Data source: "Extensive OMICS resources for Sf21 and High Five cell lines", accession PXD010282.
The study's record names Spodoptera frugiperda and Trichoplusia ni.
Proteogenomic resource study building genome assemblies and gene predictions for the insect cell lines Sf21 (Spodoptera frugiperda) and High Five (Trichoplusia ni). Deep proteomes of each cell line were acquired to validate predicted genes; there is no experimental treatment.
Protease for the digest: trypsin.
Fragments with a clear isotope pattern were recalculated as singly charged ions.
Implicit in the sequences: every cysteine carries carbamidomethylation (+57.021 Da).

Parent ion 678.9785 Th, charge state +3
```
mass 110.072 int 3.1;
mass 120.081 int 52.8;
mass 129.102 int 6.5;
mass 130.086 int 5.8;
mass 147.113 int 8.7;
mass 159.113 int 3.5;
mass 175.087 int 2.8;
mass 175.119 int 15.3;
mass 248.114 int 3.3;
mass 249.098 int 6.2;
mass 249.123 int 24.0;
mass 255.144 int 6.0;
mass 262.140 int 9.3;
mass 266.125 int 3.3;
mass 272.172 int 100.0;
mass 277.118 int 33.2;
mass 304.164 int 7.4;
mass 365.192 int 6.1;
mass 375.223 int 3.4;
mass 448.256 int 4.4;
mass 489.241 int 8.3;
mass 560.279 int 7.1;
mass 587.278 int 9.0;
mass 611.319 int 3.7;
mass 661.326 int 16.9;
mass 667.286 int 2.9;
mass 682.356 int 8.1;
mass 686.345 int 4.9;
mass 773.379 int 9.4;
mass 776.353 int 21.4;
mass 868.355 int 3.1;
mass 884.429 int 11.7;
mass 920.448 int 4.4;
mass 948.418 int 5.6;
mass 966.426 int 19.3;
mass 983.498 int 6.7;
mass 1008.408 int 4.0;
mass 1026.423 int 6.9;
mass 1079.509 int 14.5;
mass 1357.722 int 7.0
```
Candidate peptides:
1. QHVW[Trp->Kynurenin]ESDASAFSVAEDPR | toss-up, 40%
Peak identities:
175.119  y1
272.172  y2
587.278  y5
686.345  y6
773.379  y7
920.448  y8
266.125  b2
365.192  b3
255.144  y2-NH3
248.114  b2-H2O
249.098  b2-NH3
667.286  b5-NH3
868.355  b7-H2O
1026.423  b9-H2O
110.072  imm. H
120.081  imm. F